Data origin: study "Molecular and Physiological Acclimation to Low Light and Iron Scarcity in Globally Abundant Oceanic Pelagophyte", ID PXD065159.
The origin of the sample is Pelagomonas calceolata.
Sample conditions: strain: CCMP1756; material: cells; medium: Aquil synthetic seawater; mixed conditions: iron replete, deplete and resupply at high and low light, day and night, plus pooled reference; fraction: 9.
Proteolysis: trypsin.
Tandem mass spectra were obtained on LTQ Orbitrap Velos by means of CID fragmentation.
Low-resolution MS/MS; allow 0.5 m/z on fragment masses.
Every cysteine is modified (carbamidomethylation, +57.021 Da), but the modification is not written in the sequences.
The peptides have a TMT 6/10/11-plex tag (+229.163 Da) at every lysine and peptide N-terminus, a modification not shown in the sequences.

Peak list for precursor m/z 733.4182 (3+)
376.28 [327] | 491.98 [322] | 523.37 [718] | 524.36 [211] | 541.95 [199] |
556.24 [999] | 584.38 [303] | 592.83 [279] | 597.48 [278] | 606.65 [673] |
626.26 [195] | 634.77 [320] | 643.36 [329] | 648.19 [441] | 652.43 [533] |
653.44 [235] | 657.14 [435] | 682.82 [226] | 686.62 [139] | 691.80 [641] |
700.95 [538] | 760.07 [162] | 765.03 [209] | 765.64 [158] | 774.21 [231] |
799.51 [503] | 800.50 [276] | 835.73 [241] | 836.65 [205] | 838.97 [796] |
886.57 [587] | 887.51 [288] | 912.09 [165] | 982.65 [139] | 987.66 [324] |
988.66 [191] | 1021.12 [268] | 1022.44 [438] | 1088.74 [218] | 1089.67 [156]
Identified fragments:
y1 +K: 376.28
y2 +F: 523.37
y3 +E: 652.43
y4 +F: 799.51
y5 +S: 886.57
y6 +T: 987.66
y7 +T: 1088.74
y9^2 +FQ: 682.82
b7: 982.65
b7^2: 491.98
b8^2 +Q: 556.24
b9^2 +T: 606.65
b10^2 +T: 657.14
b12^2 +SF: 774.21
b14^2 +EF: 912.09
b12-18^2: 765.03
a4 or b9-18^2: 597.48
y2 iso1: 524.36
y3 iso1: 653.44
y4 iso1: 800.50
y5 iso1: 887.51
y6 iso1: 988.66
y7 iso1: 1089.67
Potential peptides:
  ARAPPIFQTTSFEFK (99%)
PTMs: only the fixed ones
Monoisotopic mass: 2197.2301 Da
Backbone bonds with an ion: 9 of 14
Protein: O-acetylhomoserine aminocarboxypropyltransferase (PECAL_5P19090, A0A8J2X287)
Residues: 42-56
Order taken from the database: A1-I6